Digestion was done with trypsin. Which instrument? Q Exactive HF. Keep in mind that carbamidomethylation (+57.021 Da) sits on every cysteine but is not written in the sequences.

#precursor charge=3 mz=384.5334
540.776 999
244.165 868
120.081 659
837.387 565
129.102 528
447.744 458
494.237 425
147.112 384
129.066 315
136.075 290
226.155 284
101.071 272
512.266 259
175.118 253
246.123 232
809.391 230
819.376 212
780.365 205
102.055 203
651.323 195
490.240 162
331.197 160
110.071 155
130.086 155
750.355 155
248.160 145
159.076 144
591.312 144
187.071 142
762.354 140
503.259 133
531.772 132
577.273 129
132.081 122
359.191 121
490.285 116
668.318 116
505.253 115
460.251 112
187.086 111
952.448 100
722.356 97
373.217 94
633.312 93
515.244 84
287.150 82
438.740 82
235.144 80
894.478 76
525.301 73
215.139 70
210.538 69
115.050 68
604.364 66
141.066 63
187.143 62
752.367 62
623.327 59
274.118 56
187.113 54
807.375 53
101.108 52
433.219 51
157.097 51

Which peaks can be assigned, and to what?
147.112 (y(1) +K); 244.165 (y(2) +P); 331.197 (y(3) +S); 591.312 (y(5) +PY); 894.478 (y(7) +FR); 447.744 (y(7)++); 512.266 (y(8)++ +E); 540.776 (y(9)++ +G); 129.066 (b(2) +AG); 129.102 (y(1)-H2O); 130.086 (y(1)-NH3); 226.155 (y(2)-H2O); 157.097 (y(3)-H2O++); 438.740 (y(7)-H2O++); 503.259 (y(8)-H2O++); 531.772 (y(9)-H2O++); 494.237 (b(9)-H2O++); 101.071 (a(2)); 159.076 (internal-GE-CO); 187.071 (internal-GE); 433.219 (internal-EFR); 490.240 (internal-GEFR); 101.108 (immonium K); 102.055 (immonium E); 120.081 (immonium F); 136.075 (immonium Y)

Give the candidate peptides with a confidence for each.
AGEFRPYSPK (prob. 99%)

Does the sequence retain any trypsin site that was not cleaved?
No, none.

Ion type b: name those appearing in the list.
b2.

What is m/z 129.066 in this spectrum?
The signal at m/z 129.066 corresponds to b(2), namely the first 2 residues (AG), charge 1+.

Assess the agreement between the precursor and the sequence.
Since the calculated m/z is 384.5330, the error works out to +1.1 ppm.